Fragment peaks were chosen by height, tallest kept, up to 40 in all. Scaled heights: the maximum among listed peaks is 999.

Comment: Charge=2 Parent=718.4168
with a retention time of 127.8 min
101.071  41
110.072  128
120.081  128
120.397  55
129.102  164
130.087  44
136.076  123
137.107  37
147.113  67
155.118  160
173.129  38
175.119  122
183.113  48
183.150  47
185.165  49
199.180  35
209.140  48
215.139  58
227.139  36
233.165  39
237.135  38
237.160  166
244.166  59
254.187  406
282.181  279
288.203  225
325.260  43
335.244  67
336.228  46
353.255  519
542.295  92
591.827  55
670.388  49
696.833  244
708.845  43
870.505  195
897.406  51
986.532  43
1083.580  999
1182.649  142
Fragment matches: 175.119 y1, 237.160 b2-NH3, 254.187 b2, 288.203 y2, 325.260 a3, 335.244 b3-H2O, 336.228 b3-NH3, 353.255 b3, 542.295 y11²⁺, 591.827 y12²⁺, 670.388 y6, 986.532 y10, 1083.580 y11, 1182.649 y12
Candidates, best first:
1. [Delta:H(2)C(2)]-VKVPSGATPIGDLR, 0.35
Measured neutral mass: 1434.819 Da

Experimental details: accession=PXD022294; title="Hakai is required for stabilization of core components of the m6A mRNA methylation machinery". The material is from Drosophila melanogaster. Sample conditions: strain: S2R+; material: cells; genotype: control knockdown (lacZ dsRNA). The sample was digested using trypsin. Which instrument and fragmentation? Q Exactive Plus and HCD.